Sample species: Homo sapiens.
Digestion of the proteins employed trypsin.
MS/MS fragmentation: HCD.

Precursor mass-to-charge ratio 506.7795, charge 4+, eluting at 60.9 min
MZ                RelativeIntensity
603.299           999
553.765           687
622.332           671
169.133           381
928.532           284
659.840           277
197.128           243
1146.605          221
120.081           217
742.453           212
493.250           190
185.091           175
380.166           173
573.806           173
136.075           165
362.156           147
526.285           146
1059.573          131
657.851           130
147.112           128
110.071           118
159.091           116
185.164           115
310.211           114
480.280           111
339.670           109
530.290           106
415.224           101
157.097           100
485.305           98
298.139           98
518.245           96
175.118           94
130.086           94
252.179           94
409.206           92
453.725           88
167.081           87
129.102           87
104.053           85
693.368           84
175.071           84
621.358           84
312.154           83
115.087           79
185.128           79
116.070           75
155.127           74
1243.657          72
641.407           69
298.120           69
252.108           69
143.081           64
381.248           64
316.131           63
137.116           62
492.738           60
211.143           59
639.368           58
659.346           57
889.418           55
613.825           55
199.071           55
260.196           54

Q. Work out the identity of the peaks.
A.
y1 +K	147.11
y2 +I	260.20
y4 +PQ	485.31
y5 +R	641.41
y6 +T	742.45
y7 +W	928.53
y8 +M	1059.57
y8++	530.29
y9 +S	1146.61
y9++	573.81
y10 +P	1243.66
y10++	622.33
y10+++	415.22
y11++ +A	657.85
y12++ +A	693.37
b5	526.29
b6 +I	639.37
y1-H2O	129.10
y1-NH3	130.09
y10-NH3++	613.83
b2-H2O	199.07
b3-H2O	312.15
b4-H2O	409.21
b6-H2O	621.36
internal PSM-H2O	298.12
internal LPV	310.21
internal PSM	316.13
internal PVIA	381.25
imm. M	104.05
imm. W	159.09

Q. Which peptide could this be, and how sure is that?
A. ESLPVIAAPSMWTRPQIK
Reliability: secure

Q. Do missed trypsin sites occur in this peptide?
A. None were missed.

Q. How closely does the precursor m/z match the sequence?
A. The calculated m/z comes out at 506.7804, for an error of -1.8 ppm.